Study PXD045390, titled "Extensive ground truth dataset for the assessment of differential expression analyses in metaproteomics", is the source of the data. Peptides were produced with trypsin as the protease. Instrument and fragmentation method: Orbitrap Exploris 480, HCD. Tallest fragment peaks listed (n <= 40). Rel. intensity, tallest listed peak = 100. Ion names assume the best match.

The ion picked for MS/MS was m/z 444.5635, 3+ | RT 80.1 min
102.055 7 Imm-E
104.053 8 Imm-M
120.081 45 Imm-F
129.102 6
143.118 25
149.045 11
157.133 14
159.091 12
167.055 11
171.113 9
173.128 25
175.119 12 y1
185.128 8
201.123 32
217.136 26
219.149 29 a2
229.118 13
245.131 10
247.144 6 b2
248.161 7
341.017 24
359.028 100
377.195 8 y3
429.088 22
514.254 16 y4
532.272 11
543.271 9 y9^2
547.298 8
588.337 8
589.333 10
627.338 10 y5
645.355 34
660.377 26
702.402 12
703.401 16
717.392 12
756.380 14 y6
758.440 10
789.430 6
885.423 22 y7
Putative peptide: VFSLEEIHAMR (99%)
PTMs: none
Intensity explained: 27%
Precursor neutral mass: 1330.669 Da
Order taken from the database: V1-F2, S3-L4, A9-M10